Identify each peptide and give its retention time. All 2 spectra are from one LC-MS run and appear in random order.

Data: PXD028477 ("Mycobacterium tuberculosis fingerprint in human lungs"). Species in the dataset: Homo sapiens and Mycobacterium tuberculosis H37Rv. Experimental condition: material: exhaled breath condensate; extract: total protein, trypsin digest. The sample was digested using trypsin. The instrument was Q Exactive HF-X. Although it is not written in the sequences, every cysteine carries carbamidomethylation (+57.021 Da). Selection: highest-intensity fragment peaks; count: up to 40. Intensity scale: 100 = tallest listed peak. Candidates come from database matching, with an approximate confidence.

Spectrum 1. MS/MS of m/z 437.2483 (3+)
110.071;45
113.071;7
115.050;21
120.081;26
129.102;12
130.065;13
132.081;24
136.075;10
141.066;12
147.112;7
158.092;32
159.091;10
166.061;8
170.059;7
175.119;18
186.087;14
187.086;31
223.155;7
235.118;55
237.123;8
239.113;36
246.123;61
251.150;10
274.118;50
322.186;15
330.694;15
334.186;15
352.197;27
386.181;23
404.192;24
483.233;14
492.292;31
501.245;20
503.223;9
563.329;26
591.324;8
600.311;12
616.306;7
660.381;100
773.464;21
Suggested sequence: NAITHLPAGIFR
Conf.: 0.99
Marked peaks:
110.071	imm(H)
120.081	imm(F)
158.092	a2
175.119	y1
186.087	b2
322.186	y2
330.694	y6++
334.186	internal ITH-H2O
352.197	internal ITH
492.292	y4
563.329	y5
660.381	y6
773.464	y7
Recorded at 39.2 min

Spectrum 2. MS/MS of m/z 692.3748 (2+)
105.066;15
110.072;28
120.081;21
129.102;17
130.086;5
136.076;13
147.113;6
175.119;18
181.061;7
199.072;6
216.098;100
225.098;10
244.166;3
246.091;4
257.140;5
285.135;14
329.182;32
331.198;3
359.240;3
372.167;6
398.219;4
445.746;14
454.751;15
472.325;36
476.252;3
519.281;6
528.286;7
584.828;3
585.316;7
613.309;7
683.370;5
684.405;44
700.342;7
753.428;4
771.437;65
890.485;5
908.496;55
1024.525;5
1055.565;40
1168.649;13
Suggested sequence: SQIFHSPDLAIR
Conf.: 0.99
Marked peaks:
110.072	imm(H)
120.081	imm(F)
175.119	y1
199.072	b2-NH3
216.098	b2
225.098	internal HS
257.140	internal FH-CO
285.135	internal FH
329.182	b3
359.240	y3
372.167	internal FHS
398.219	internal IFH
445.746	y8-H2O++
454.751	y8++
472.325	y4
476.252	b4
519.281	y9-H2O++
528.286	y9++
584.828	y10++
585.316	a5
613.309	b5
683.370	prec-H2O++
684.405	y6
700.342	b6
753.428	y7-H2O
771.437	y7
890.485	y8-H2O
908.496	y8
1055.565	y9
1168.649	y10
Recorded at 50.7 min